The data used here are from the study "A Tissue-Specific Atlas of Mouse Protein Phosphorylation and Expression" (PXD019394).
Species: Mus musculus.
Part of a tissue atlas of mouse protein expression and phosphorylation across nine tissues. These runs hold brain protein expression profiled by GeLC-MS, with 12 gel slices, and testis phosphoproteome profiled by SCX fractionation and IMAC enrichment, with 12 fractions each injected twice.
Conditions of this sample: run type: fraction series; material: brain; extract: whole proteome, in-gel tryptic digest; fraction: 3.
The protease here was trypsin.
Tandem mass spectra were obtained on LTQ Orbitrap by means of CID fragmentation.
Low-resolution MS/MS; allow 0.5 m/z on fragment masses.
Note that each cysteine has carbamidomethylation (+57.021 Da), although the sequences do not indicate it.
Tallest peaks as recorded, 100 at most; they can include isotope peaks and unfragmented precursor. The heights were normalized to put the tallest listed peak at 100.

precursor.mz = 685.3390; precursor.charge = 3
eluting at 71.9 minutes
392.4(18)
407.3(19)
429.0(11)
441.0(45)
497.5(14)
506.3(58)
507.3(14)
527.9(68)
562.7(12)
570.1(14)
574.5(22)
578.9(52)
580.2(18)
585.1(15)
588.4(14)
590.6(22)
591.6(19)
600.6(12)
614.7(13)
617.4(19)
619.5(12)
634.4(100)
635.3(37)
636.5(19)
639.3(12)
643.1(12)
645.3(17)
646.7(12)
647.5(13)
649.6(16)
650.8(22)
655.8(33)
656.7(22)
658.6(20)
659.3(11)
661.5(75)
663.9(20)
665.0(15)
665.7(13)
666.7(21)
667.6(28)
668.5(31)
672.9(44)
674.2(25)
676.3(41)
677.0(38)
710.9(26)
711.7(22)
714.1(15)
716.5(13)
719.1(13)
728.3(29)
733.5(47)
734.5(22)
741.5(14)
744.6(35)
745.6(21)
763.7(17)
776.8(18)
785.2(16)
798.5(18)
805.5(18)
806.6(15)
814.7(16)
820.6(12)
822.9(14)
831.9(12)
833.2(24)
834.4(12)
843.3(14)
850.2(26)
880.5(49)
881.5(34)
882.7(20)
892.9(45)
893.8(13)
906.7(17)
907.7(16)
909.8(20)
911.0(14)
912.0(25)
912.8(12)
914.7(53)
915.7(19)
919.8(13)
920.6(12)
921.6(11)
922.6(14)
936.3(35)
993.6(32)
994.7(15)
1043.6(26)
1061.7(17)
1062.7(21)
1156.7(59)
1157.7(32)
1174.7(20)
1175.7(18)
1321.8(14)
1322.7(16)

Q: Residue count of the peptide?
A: 18 residues long.

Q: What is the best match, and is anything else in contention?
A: ILEAFAVDDSIFVQNCGR (secure, 99%)

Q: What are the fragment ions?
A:
| m/z | ion |
|---|---|
| 392.4 | y3+ |
| 441.0 | y7++ |
| 497.5 | y8++ |
| 506.3 | y4+ |
| 507.3 | y4+ isotope |
| 574.5 | b5+ |
| 578.9 | b11-H2O++ |
| 634.4 | y5+ |
| 635.3 | y5+ isotope |
| 655.8 | y11++ |
| 661.5 | b12++ |
| 710.9 | b13++ |
| 733.5 | y6+ |
| 734.5 | y6+ isotope |
| 744.6 | b7+ |
| 745.6 | b7+ isotope |
| 814.7 | y14++ |
| 850.2 | y15++ |
| 880.5 | y7+ |
| 881.5 | y7+ isotope |
| 912.0 | b16++ |
| 914.7 | y16++ |
| 993.6 | y8+ |
| 994.7 | y8+ isotope |
| 1061.7 | b10+ |
| 1174.7 | b11+ |
| 1175.7 | b11+ isotope |
| 1321.8 | b12+ |